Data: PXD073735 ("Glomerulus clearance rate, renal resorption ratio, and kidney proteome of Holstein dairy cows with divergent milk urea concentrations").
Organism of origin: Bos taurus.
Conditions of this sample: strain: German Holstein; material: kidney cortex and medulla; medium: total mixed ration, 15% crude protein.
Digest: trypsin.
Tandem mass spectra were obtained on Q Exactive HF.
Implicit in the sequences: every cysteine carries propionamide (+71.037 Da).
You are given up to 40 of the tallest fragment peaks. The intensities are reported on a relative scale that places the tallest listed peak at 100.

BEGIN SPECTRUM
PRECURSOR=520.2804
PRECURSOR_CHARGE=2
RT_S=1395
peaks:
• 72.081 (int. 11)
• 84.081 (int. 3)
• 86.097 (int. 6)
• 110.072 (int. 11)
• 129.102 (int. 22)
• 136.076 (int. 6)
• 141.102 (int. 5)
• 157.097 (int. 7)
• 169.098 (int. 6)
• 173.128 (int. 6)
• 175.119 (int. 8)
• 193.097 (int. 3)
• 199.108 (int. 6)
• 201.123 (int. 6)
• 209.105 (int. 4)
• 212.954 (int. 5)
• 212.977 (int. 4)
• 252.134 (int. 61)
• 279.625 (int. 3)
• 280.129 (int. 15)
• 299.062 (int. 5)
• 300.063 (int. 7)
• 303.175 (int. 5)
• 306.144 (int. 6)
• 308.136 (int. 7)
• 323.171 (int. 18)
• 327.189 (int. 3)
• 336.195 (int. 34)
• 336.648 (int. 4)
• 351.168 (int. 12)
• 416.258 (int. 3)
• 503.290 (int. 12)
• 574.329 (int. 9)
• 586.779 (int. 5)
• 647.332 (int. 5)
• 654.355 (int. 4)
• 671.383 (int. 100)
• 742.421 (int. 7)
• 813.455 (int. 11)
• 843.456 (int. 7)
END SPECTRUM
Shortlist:
  EPAAPASIQR - 99%
Modifications: none; Elemental formula: C44H74N14O15; Mass error: +0.4 ppm; Explained intensity: 55%; Cleavages seen: 8 of 9; Protein: LIM and SH3 domain protein 1 (LASP1, Q3B7M5); Location: 187-196; Protein's organism: Bos taurus
Fragment assignments: imm. L/I 86.097, int(PA-CO) 141.102, int(PA) 169.098, int(SI-CO) 173.128, y1 175.119, a2 199.108, int(SI) 201.123, b3-H2O 280.129, y2 303.175, y6-H2O++ 327.189, y6++ 336.195, b4-H2O 351.168, y3 416.258, y4 503.290, y5 574.329, y6-NH3 654.355, y6 671.383, y7 742.421, y8 813.455